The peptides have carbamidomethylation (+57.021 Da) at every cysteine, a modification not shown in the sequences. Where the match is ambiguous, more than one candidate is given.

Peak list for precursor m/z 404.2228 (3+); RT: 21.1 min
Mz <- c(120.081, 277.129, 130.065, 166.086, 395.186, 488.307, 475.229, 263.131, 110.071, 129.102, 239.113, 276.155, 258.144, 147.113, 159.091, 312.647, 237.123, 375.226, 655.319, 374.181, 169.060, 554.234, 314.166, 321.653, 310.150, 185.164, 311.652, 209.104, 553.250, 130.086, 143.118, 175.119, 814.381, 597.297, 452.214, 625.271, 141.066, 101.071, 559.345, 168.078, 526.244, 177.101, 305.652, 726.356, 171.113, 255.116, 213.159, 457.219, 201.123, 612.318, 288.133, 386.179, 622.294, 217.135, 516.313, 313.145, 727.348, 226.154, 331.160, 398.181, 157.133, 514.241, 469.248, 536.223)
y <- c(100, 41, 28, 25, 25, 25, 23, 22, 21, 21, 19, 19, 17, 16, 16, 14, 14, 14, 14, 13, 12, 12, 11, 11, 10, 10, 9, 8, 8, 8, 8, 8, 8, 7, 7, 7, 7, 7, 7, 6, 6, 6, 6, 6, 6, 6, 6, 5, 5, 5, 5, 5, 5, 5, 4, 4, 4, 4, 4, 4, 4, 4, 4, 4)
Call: TFAGFQALVEK
Probability: 0.85
Close rivals: none
Formula: C57H87N13O16
Precursor error: +5.9 ppm
Cleavages seen: 5 of 10
Precursor neutral mass: 1209.647 Da
Explained peaks: 147.11 (y_1), 276.16 (y_2), 375.23 (y_3), 488.31 (y_4), 559.35 (y_5), 129.10 (y_1-H2O), 130.09 (y_1-NH3), 258.14 (y_2-H2O), 101.07 (imm. Q), 120.08 (imm. F)

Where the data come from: The sample was obtained from Arabidopsis thaliana. Sample conditions: material: anthers; time: flower stage 12-15; genotype: wild type; extract: anti-FLAG immunoprecipitation. Cleaved with trypsin. Data were collected with HCD fragmentation on LTQ.